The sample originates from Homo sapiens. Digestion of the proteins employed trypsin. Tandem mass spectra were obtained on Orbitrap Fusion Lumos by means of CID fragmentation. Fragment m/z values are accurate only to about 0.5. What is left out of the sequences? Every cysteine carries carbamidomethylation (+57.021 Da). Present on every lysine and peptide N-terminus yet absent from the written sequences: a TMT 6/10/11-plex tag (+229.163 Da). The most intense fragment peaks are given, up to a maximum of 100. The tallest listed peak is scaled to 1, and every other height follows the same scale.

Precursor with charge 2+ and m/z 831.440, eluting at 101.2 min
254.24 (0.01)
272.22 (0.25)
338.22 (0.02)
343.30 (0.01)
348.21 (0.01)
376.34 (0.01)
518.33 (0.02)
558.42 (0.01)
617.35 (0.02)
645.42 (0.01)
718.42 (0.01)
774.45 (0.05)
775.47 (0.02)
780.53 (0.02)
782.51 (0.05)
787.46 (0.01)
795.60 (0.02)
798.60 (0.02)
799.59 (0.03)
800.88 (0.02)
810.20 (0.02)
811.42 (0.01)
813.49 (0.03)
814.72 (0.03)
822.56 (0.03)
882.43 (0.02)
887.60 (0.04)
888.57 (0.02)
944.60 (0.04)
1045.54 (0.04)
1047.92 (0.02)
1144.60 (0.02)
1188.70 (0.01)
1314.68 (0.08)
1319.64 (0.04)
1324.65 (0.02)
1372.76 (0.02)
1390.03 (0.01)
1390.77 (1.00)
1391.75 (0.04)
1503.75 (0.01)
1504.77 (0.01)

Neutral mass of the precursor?
M = (m/z − 1.00728) × 2 = 1660.865 Da.

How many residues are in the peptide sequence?
The peptide has 14 residues.

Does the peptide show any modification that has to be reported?
No, none.

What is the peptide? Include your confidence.
ISGASELGPFSDPR
Certainty: 0.99

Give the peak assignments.
272.22 y(2) +PR, 718.42 y(6), 1319.64 y(13), 343.30 b(1) +I, 558.42 b(4) +SGA, 645.42 b(5) +S, 774.45 b(6) +E, 887.60 b(7) +L, 944.60 b(8) +G, 1188.70 b(10) +PF, 1390.77 b(12) +SD, 254.24 y(2)-H2O, 1372.76 b(12)-H2O, 822.56 parent-H2O++, 1391.75 b(12) M+1

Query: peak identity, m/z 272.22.
The peak at m/z 272.22 is y(2): the last 2 residues (PR), charge 1+.

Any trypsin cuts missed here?
No site was missed.

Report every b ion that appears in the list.
b1, b4, b5, b6, b7, b8, b10 and b12.

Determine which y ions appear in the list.
y2, y6 and y13.